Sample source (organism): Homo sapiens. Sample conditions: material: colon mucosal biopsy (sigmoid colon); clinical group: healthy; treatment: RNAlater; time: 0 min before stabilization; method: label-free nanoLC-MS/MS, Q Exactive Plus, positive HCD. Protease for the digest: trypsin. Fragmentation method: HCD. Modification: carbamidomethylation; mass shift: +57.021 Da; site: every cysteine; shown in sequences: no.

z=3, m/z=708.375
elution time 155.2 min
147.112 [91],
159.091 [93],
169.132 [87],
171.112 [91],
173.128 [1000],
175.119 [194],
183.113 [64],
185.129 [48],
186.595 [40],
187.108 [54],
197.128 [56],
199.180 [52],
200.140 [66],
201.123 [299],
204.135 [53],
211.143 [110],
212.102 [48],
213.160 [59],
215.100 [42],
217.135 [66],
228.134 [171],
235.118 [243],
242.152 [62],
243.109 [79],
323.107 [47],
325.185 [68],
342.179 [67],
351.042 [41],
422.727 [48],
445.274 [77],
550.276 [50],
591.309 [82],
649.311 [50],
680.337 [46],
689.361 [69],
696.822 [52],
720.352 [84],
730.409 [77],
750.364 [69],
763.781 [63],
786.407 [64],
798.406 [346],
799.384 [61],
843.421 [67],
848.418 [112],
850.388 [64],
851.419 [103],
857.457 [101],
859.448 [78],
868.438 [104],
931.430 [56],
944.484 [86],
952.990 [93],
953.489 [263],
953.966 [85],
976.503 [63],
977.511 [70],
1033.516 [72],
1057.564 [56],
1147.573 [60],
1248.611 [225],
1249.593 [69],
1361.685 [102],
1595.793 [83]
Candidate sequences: {"TVQVVPHITDAIQEWVMR isolated at M+1": "90%"}
Theoretical neutral mass: 2121.1041 Da
Matched intensity: 60%
Protein match: CTP synthase 1 (CTPS1, P17812)
Taxon: Homo sapiens
Fragment matches: 173.128 (a2), 798.406 (y13^2+), 201.123 (b2), 953.489 (y16-NH3^2+ M+1), 235.118 (PH internal), 1248.611 (y10), 175.119 (y1), 228.134 (VQ internal), 848.418 (y6), 1361.685 (y11), 952.990 (y16-NH3^2+), 159.091 (imm. W), 169.132 (VP-CO internal), 944.484 (y7-NH3), 720.352 (y5), 1595.793 (y13), 591.309 (y4), 859.448 (b15^2+), 200.140 (VQ-CO internal), 183.113 (b2-H2O), 242.152 (IQ internal), 1147.573 (y9), 197.128 (VP internal), 185.129 (AI internal)